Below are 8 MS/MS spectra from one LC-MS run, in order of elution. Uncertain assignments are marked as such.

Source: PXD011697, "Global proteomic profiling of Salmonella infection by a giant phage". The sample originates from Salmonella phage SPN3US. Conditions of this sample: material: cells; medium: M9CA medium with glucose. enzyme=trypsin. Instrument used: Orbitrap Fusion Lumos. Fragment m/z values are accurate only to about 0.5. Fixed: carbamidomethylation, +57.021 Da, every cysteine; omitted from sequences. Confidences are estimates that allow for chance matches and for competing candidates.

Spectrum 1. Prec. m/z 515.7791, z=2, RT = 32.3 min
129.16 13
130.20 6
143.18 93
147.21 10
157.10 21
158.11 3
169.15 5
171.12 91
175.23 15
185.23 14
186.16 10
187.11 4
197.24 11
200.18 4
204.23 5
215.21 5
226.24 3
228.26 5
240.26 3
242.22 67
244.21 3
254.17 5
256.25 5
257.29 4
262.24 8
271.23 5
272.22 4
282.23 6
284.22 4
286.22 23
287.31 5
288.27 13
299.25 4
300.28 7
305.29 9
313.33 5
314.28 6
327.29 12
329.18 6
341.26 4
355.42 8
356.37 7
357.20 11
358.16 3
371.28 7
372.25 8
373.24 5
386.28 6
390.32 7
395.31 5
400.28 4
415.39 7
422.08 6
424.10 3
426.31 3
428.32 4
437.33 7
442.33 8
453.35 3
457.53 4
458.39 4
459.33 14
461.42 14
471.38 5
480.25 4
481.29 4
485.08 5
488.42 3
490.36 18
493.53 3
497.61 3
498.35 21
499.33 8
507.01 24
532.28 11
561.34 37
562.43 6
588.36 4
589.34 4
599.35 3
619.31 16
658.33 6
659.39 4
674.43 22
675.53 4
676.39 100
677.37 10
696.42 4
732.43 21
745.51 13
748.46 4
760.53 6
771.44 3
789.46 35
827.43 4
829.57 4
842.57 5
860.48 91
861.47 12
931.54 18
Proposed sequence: VAALGSAAQDK
Estimated confidence: 99%
Other candidates: none found
Calculated mass: 1029.5455 Da
Precursor mass error: -1.8 ppm
Explained intensity: 55%
Bonds covered: 10 of 10
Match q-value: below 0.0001
Neutral mass: 1029.544 Da
Assigned peaks: y7 676.39, a2 143.18, y9 860.48, b2 171.12, b3 242.22, y8 789.46, precursor-H2O^2 507.01, y10 931.54, y6 619.31, y4 461.42, y1-H2O 129.16, y9 13C 861.47, a4 327.29, y5 532.28, y1 147.21, y7 13C 677.37, y2 262.24, b6 499.33, y3-H2O 372.25, y3 390.32, y7-H2O 658.33, y9-H2O 842.57, y8-H2O 771.44, y2-H2O 244.21

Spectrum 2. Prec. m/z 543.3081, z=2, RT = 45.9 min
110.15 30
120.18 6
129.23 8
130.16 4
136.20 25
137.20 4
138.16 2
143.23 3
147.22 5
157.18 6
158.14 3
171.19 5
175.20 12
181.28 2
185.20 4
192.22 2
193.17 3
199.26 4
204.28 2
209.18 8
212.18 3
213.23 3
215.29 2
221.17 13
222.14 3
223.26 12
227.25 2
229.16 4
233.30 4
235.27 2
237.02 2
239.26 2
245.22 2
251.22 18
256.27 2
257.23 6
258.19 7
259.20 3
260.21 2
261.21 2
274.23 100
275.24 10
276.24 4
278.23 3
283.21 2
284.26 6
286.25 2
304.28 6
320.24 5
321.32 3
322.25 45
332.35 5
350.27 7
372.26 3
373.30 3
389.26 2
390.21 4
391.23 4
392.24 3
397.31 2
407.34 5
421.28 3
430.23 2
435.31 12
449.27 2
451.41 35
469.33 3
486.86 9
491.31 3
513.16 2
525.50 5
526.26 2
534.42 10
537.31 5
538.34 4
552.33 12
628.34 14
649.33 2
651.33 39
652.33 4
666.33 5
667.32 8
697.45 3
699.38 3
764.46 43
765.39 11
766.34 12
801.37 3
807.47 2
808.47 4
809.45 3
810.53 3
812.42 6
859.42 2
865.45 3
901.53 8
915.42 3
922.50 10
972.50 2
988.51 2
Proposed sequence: LAHLVYDVR
Estimated confidence: 99%
Other candidates: none found
Calculated mass: 1084.6029 Da
Precursor mass error: -1.2 ppm
Explained intensity: 56%
Bonds covered: 8 of 8
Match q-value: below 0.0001
Neutral mass: 1084.602 Da
Assigned peaks: y2 274.23, b3 322.25, y6 764.46, y5 651.33, y7^2 451.41, immonium H 110.15, immonium Y 136.20, b4 435.31, y1 175.20, y4 552.33, y6 13C 765.39, y8^2 486.86, b4-H2O^2 209.18, y7 901.53, b7 812.42, b3-H2O 304.28, y2-NH3 257.23, b2 185.20, y5 13C 652.33, b6 697.45, y3-NH3 372.26, y2-H2O 256.27, y8 972.50, y3 389.26

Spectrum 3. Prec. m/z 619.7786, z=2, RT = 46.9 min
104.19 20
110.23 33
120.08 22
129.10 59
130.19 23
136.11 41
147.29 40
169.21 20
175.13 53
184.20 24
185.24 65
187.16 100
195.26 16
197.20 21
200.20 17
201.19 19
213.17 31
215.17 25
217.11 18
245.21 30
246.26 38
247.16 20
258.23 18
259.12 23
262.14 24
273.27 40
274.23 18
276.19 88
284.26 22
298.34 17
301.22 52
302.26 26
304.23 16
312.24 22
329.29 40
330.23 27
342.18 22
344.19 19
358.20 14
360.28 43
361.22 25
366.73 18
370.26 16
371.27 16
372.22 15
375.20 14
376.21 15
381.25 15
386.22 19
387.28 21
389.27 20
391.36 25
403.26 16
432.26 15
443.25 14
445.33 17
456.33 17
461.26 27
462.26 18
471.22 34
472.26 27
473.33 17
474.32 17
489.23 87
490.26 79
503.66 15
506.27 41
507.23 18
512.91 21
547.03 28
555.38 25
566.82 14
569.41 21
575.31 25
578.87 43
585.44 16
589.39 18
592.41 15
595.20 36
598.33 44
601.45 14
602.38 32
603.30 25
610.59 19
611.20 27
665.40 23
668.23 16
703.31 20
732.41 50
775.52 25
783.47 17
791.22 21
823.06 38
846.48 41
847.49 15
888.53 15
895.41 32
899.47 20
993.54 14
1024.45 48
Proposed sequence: M[Oxidation]NMNILDDTR
Estimated confidence: 60%
Other candidates: MNM[Oxidation]NILDDTR, probability 35%
These differ only in where the modification sits.
Protein match: Uncharacterized protein (SPN3US_0184, G5DES7)
Neutral mass: 1237.543 Da
Assigned peaks under the best match: y2 276.19, b4-H2O or y8^2 489.23, y1 175.13, y6 732.41, y7 846.48, y4 506.27, y3 391.36, b2 262.14, y2-NH3 259.12, a1 120.08, immonium M 104.19, y6^2 366.73, b4 507.23, b3-NH3 376.21, y7 13C 847.49, b3-H2O 375.20

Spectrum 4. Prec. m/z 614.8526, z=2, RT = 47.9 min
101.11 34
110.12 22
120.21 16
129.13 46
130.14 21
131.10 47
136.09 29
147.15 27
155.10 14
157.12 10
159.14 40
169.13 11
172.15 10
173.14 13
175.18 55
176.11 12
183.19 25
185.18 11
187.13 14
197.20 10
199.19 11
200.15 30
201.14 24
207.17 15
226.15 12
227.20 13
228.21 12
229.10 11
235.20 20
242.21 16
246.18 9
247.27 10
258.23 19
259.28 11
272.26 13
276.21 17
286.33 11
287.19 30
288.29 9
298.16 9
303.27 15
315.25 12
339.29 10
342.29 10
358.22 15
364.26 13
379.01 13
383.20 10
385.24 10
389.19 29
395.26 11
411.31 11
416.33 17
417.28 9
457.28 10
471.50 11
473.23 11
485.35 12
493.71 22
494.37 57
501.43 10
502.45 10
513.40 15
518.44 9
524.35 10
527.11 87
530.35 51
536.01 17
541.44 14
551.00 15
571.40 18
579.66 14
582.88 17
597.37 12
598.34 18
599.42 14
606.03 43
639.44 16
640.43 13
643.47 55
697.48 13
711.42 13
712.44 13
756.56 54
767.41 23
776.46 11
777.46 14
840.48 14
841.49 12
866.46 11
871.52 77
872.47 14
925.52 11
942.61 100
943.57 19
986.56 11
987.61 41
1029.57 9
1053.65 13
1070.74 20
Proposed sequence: SAQADLLNLKR
Estimated confidence: 99%
Other candidates: none found
Calculated mass: 1227.6935 Da
Precursor mass error: -2.3 ppm
Explained intensity: 36%
Bonds covered: 10 of 10
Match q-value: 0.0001
Neutral mass: 1227.691 Da
Assigned peaks: y8 942.61, y7 871.52, y5 643.47, y1 175.18, y6 756.56, y4 530.35, a2 131.10, precursor-H2O^2 606.03, b2 159.14, b3 287.19, y9 1070.74, y8 13C 943.57, y10^2 571.40, y3 416.33, y9^2 536.01, b4 358.22, y2 303.27, y4-NH3 513.40, y7 13C 872.47, y9-NH3 1053.65, b5 473.23, y1-H2O 157.12

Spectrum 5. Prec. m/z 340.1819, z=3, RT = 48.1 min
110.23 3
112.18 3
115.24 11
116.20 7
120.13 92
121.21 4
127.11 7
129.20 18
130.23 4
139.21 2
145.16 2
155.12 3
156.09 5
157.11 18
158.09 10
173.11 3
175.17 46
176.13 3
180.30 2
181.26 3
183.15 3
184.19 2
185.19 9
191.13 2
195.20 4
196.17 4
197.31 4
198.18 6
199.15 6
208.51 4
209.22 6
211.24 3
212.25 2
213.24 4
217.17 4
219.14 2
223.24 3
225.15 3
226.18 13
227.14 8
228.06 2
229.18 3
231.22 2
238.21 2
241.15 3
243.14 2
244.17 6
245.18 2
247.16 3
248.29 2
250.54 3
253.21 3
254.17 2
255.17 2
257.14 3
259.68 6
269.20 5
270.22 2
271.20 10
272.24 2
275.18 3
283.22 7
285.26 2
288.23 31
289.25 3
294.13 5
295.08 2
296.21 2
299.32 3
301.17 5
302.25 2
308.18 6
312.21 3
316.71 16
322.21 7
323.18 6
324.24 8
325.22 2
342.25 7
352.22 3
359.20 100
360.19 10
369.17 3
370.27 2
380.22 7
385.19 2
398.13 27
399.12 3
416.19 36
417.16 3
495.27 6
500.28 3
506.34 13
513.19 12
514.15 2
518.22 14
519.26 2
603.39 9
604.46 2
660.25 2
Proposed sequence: GDKDPFALR
Estimated confidence: 99%
Other candidates: none found
Calculated mass: 1017.5243 Da
Precursor mass error: -0.5 ppm
Explained intensity: 50%
Bonds covered: 7 of 8
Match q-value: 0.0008
Neutral mass: 1017.524 Da
Assigned peaks: y3 359.20, immonium F 120.13, y1 175.17, b4 416.19, y2 288.23, y1-H2O 157.11, y4 506.34, b5 513.19, y3 13C 360.19, y2-NH3 271.20, y5 603.39, b3 301.17, b2 173.11, b4 13C 417.16, b6 660.25, y5 13C 604.46, b5 13C 514.15

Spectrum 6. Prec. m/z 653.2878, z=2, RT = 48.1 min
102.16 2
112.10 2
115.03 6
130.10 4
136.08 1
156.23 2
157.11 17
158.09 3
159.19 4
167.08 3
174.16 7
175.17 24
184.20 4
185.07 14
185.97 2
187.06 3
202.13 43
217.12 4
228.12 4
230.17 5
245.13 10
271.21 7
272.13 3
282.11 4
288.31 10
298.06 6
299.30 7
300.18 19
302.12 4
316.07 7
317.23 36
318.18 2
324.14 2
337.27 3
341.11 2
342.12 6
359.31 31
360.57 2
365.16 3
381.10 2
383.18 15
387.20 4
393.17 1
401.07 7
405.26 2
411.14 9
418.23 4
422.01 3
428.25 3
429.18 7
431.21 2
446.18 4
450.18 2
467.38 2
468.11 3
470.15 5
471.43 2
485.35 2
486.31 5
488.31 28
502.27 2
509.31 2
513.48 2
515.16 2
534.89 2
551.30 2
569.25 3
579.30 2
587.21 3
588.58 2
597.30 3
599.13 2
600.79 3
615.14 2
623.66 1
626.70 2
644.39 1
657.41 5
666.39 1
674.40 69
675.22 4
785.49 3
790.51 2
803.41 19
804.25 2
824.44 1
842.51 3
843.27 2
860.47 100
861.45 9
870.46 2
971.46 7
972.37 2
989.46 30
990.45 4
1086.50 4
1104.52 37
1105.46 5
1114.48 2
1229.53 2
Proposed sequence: SNDEGEWEALR
Estimated confidence: 99%
Other candidates: none found
Calculated mass: 1304.5633 Da
Precursor mass error: -1.7 ppm
Explained intensity: 72%
Bonds covered: 9 of 10
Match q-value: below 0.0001
Protein match: Uncharacterized protein (SPN3US_0053, G5DEE6)
Neutral mass: 1304.561 Da
Assigned peaks: y7 860.47, y5 674.40, b2 202.13, y9 1104.52, b3 317.23, y3 359.31, y8 989.46, y4 488.31, y1 175.17, y6 803.41, b3-NH3 300.18, y1-H2O 157.11, b2-NH3 185.07, y2 288.31, y7 13C 861.45, b4-NH3 429.18, a2 174.16, y8-H2O 971.46, y2-NH3 271.21, y9 13C 1105.46, y5-NH3 657.41, b4 446.18, immonium W 159.19, y9-H2O 1086.50, b2-H2O 184.20, y5 13C 675.22, a4 418.23, b4-H2O 428.25, y6-H2O 785.49, y7-H2O 842.51, b6-NH3 615.14, y6 13C 804.25, y8-H2O 13C 972.37

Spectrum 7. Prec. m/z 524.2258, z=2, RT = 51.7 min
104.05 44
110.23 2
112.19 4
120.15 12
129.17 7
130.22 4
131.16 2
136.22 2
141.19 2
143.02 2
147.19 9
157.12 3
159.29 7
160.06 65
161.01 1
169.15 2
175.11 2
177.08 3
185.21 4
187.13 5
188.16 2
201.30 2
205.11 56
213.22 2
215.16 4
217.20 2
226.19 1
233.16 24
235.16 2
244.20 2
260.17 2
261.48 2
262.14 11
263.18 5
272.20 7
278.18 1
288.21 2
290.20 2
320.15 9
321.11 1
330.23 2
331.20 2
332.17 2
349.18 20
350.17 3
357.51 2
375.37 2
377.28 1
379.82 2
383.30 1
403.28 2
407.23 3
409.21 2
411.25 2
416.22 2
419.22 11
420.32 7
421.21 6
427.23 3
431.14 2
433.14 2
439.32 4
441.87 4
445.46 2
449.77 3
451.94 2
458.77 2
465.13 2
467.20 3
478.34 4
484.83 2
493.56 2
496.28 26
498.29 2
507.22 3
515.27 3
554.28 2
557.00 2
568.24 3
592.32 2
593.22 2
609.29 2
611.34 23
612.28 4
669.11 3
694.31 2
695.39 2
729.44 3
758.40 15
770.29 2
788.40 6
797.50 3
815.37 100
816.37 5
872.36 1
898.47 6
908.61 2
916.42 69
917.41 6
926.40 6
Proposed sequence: MTGFDFSDK
Estimated confidence: 99%
Other candidates: none found
Calculated mass: 1046.4379 Da
Precursor mass error: -0.8 ppm
Explained intensity: 59%
Bonds covered: 7 of 8
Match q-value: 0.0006
Neutral mass: 1046.437 Da
Assigned peaks: y7 815.37, y8 916.42, a2 205.11, y4 496.28, b2 233.16, y5 611.34, y3 349.18, y6 758.40, immonium F 120.15, b4-H2O 419.22, y2 or a3 262.14, y1 147.19, b3-H2O 272.20, y1-H2O 129.17, y8 13C 917.41, y8-H2O 898.47, y7 13C 816.37, y4-H2O 478.34, b2-H2O 215.16, y5 13C 612.28, y3 13C 350.17, precursor-H2O^2 515.27, y2-H2O 244.20, a4 409.21, y3-H2O 331.20, y8^2 458.77, b3 290.20

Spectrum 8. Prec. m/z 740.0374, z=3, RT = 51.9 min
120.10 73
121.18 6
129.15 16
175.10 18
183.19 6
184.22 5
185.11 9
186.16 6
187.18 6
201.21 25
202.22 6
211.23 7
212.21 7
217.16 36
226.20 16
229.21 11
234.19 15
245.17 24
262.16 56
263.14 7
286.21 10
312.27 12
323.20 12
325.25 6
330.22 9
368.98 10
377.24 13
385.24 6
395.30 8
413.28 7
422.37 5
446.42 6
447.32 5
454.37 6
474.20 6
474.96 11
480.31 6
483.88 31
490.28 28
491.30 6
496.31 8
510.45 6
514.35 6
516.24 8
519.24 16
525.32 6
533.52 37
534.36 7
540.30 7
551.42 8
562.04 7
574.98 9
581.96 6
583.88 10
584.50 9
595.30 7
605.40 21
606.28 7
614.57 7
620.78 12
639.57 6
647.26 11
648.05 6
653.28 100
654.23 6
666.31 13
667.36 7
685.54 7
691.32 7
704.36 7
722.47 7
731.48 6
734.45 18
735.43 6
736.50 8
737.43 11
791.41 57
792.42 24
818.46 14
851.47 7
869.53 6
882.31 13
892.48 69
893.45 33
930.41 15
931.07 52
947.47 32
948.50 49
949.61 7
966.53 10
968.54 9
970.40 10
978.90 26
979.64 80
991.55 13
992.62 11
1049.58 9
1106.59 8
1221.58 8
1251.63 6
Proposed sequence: FNPPKVEGKDDVTGEDLTTR
Estimated confidence: 99%
Other candidates: none found
Calculated mass: 2217.0913 Da
Precursor mass error: -0.4 ppm
Explained intensity: 46%
Bonds covered: 15 of 19
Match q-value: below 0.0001
Neutral mass: 2217.090 Da
Assigned peaks: y18^3 653.28, immonium F 120.10, y8 892.48, y7 791.41, b2 262.16, y8 13C 893.45, y4 490.28, y18^2 978.90, y7 13C 792.42, b2-NH3 245.17, y5 605.40, y1 175.10, y6 734.45, y17^2 930.41, a2 234.19, y9 991.55, y12-H2O^2 or b6-NH3 666.31, y16^2 882.31, y3 377.24, y17^3 620.78, y9 13C 992.62, b5 584.50, y10 1106.59, y11 1221.58, b8-H2O 851.47, y5 13C 606.28, y4 13C 491.30, b8 869.53, y6 13C 735.43